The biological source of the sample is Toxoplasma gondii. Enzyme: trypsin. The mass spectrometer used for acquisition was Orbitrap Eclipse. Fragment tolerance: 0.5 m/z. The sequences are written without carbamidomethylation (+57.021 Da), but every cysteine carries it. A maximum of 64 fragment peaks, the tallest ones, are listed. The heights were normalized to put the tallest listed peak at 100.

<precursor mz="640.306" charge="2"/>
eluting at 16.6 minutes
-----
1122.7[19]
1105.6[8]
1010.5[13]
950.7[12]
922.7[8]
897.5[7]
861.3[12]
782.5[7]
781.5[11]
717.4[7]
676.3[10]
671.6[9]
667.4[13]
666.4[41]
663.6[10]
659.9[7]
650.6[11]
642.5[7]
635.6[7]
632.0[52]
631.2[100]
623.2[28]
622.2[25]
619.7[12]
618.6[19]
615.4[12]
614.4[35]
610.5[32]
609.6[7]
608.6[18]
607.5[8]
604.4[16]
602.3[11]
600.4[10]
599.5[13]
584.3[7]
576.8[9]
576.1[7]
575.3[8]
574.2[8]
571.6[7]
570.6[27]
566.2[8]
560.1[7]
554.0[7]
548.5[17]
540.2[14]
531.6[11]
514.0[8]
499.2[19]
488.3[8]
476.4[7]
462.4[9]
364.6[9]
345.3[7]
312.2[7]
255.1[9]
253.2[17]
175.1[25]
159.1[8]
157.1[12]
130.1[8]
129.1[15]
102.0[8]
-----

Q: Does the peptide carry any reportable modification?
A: Nope.

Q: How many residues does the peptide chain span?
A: Peptide length = 12 residues.

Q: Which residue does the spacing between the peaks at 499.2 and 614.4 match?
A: The peaks are 115.2 apart, matching aspartate (D) with residue mass 115.0.

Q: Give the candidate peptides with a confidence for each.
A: LRGGDDGFGTER
Probability: 99%
Also possible: n/a

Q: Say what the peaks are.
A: 157.1 (y1-H2O), 175.1 (y1), 253.2 (b2-NH3), 462.4 (y4), 499.2 (b5), 614.4 (b6), 615.4 (b6+i), 631.2 (precursor-H2O²⁺), 666.4 (y6), 667.4 (y6+i), 781.5 (y7), 782.5 (y7+i), 1010.5 (y10), 1105.6 (b11)

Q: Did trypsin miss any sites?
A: The peptide has 1, after R2.

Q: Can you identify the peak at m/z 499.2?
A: m/z 499.2 is due to b5, that is, the first 5 residues (LRGGD), charge 1+.